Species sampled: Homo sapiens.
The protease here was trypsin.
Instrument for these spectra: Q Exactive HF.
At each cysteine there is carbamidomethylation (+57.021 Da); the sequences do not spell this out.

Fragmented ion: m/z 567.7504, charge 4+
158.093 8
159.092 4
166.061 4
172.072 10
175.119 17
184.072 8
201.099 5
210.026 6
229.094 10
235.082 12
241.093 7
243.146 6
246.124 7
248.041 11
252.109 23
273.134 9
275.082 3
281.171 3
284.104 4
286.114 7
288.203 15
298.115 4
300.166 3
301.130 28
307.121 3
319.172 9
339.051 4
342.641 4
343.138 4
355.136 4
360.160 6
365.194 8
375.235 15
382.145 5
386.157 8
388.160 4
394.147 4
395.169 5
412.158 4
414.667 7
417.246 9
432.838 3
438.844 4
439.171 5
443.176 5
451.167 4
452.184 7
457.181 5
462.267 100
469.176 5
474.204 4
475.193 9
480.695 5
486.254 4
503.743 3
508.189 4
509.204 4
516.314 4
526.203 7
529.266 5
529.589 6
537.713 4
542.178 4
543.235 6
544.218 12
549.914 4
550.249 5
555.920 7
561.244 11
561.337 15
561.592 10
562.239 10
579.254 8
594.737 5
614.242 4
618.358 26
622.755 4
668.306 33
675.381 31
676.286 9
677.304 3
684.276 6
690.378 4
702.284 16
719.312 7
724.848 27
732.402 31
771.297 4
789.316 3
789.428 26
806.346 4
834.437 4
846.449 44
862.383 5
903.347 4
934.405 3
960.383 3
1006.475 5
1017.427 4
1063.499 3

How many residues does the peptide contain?
Peptide length = 26 residues.

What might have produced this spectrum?
- HYSSSR[Deamidated]SGGGGGGGGCGGGGGVSSLR 0.90

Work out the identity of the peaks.
158.093 (y1-17), 172.072 (internal-GGG), 175.119 (y1), 229.094 (b4-18^2), 273.134 (a2), 275.082 (internal-GGC), 281.171 (y5^2), 288.203 (y2), 301.130 (b2), 360.160 (b6^2), 375.235 (y3), 388.160 (b3), 452.184 (b9-17^2), 457.181 (b4-18), 462.267 (y4), 475.193 (b4), 480.695 (b10-17^2), 503.743 (y11^2), 509.204 (b11-17^2), 537.713 (b12-17^2), 544.218 (b5-18), 561.337 (y5), 594.737 (b14-17^2), 618.358 (y6), 622.755 (b15-18^2), 675.381 (y7), 702.284 (b6-17), 719.312 (b6), 732.402 (y8), 789.316 (b7-17), 789.428 (y9), 806.346 (b7), 846.449 (y10), 960.383 (b10-17), 1006.475 (y11), 1063.499 (y12)

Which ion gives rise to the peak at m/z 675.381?
The ion observed at m/z 675.381 is y7. It represents the last 7 residues (GGVSSLR), charge 1+.